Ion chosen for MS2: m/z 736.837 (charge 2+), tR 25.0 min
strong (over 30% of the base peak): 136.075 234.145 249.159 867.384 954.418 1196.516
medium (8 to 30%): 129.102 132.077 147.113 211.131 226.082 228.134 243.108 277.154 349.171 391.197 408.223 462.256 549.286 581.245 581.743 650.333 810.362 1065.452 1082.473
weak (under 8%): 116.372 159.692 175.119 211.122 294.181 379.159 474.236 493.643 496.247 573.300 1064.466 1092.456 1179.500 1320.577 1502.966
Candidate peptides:
- YLNQSGC[Carbamidomethyl]TSLDSK - firm
Modified residues: carbamidomethylation on C7 | Monoisotopic mass: 1471.6613 Da | Intensity explained: 78% | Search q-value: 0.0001 | From protein: Unconventional myosin-Ia-like isoform X1 (LOC116301549, A0A6P8IHZ6) | Protein positions: 286-298 | Neutral mass: 1471.659 Da | Residues whose order the peaks leave open: Y1-L2
Ions assigned:
mz,ion
147.113,y1
234.145,y2
349.171,y3
462.256,y4
549.286,y5
650.333,y6
810.362,y7
867.384,y8
954.418,y9
1082.473,y10
1196.516,y11
277.154,b2
391.197,b3
129.102,y1-H2O
1064.466,y10-H2O
1065.452,y10-NH3
1179.500,y11-NH3
249.159,a2
228.134,int(LN)
243.108,int(NQ)
136.075,imm Y

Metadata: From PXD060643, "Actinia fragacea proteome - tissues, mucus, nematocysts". The sample was taken from Actinia fragacea. The sample: material: nematocysts; extract: SDT buffer protein extract, trypsin digest. Protein cleavage by trypsin. Source instrument: Q Exactive HF.